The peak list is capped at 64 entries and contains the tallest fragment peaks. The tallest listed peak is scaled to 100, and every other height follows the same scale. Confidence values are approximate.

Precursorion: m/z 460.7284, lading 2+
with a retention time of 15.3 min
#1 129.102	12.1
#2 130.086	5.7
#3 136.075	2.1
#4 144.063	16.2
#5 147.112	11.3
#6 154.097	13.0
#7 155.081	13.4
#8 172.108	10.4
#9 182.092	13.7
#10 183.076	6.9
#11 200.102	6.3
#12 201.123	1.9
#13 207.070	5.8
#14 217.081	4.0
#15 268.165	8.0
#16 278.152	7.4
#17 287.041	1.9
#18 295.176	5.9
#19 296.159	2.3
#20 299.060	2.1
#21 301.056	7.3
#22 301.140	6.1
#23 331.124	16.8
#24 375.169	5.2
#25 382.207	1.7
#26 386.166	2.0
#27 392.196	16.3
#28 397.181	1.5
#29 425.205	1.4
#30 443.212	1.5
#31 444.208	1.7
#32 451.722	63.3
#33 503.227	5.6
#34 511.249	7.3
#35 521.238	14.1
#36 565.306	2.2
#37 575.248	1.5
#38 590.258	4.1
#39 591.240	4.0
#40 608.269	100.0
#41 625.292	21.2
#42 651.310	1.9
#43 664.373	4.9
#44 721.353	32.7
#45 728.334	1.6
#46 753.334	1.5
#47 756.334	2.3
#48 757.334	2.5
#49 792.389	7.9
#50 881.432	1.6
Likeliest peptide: QAISENMK (confident, 99%)
Chemical formula: C37H65N11O14S
Mass error: -1.2 ppm
Explained intensity: 80%
Protein: Uncharacterized protein (SS50377_16046, V6LHU7)
Position in protein: 228-235
Observed mass: 919.442 Da
Peak identities:
#1 129.102	12.1 y(1)-H2O
#2 130.086	5.7 y(1)-NH3
#3 136.075	2.1 unassigned
#4 144.063	16.2 unassigned
#5 147.112	11.3 y(1)
#6 154.097	13.0 unassigned
#7 155.081	13.4 unassigned
#8 172.108	10.4 a(2)
#9 182.092	13.7 b(2)-H2O
#10 183.076	6.9 b(2)-NH3
#11 200.102	6.3 b(2)
#12 201.123	1.9 int(IS)
#13 207.070	5.8 unassigned
#14 217.081	4.0 int(SE)
#15 268.165	8.0 unassigned
#16 278.152	7.4 y(2)
#17 287.041	1.9 unassigned
#18 295.176	5.9 b(3)-H2O
#19 296.159	2.3 b(3)-NH3
#20 299.060	2.1 unassigned
#21 301.056	7.3 unassigned
#22 301.140	6.1 unassigned
#23 331.124	16.8 int(SEN)
#24 375.169	5.2 y(3)-NH3
#25 382.207	1.7 b(4)-H2O
#26 386.166	2.0 unassigned
#27 392.196	16.3 y(3)
#28 397.181	1.5 unassigned
#29 425.205	1.4 unassigned
#30 443.212	1.5 unassigned
#31 444.208	1.7 int(ISEN)
#32 451.722	63.3 precursor-H2O^2+
#33 503.227	5.6 y(4)-H2O
#34 511.249	7.3 b(5)-H2O
#35 521.238	14.1 y(4)
#36 565.306	2.2 unassigned
#37 575.248	1.5 unassigned
#38 590.258	4.1 y(5)-H2O
#39 591.240	4.0 y(5)-NH3
#40 608.269	100.0 y(5)
#41 625.292	21.2 b(6)-H2O
#42 651.310	1.9 unassigned
#43 664.373	4.9 unassigned
#44 721.353	32.7 y(6)
#45 728.334	1.6 unassigned
#46 753.334	1.5 unassigned
#47 756.334	2.3 b(7)-H2O
#48 757.334	2.5 unassigned
#49 792.389	7.9 y(7)
#50 881.432	1.6 unassigned

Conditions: Sample organism: Spironucleus salmonicida. Sample conditions: extract: native anti-HA co-immunoprecipitation eluate. Enzyme used for proteolysis: trypsin. The experiment used Orbitrap Fusion Lumos as its mass spectrometer.